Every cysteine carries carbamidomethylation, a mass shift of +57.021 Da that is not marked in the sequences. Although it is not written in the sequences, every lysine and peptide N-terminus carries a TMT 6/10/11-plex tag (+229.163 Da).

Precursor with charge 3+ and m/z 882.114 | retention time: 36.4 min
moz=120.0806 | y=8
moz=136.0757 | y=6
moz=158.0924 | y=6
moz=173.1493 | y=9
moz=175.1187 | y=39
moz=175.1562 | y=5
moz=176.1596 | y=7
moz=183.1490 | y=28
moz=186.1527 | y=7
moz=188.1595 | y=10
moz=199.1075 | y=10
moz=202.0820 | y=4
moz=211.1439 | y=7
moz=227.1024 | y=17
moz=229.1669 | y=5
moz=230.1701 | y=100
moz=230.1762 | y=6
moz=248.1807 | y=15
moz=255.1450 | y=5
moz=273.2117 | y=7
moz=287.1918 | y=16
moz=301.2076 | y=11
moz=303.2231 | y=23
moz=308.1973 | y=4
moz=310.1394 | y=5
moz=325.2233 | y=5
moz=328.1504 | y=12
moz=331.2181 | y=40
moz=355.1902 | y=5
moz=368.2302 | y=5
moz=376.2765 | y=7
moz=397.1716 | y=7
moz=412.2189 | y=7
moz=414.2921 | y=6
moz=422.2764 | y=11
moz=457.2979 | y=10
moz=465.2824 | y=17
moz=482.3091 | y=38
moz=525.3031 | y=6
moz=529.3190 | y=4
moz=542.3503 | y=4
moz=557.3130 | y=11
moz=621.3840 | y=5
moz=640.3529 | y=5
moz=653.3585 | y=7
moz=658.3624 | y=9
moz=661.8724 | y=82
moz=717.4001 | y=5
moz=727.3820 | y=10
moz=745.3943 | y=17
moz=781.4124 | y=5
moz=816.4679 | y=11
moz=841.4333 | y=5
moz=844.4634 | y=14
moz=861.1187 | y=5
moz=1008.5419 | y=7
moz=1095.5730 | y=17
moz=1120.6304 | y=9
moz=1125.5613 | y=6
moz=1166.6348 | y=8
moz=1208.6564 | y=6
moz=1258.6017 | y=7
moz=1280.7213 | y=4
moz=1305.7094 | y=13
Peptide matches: {"TPETSVM(+15.99)SEDPISNLCRPPLR": "highly likely, 90%"}
Formula: C108[13C]4H187N30[15N]O38S2
Monoisotopic mass: 2643.3199 Da
Intensity explained: 74%
Cleavages seen: 8 of 20
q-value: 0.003
Taxon: Rattus norvegicus
Neutral mass: 2643.320 Da
Marked peaks:
158.0924,y1-NH3
175.1187,y1
183.1490,PI-CO internal
199.1075,PE-CO internal
202.0820,SN internal
211.1439,PI internal
227.1024,PE internal
230.1701,cleaved tag
303.2231,a1
308.1973,PPL internal
310.1394,PET-H2O internal
328.1504,PET internal
331.2181,b1
368.2302,y3-NH3
412.2189,PISN internal
465.2824,y4-NH3
482.3091,y4
525.3031,PISNL internal
529.3190,a3
557.3130,b3
621.3840,y5-NH3
640.3529,b4-H2O
653.3585,y11-NH3^2
658.3624,b4
661.8724,y11^2
717.4001,a5
727.3820,b5-H2O
745.3943,b5
781.4124,y6-NH3
816.4679,a6
844.4634,b6
1008.5419,y8-NH3
1095.5730,y9-NH3
1208.6564,y10-NH3
1258.6017,b10-CH4SO
1305.7094,y11-NH3

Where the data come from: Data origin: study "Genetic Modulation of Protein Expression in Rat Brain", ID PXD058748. Sample organism: Rattus norvegicus. The sample: material: whole brain. The protease used was trypsin. Instrument: Orbitrap Fusion, HCD.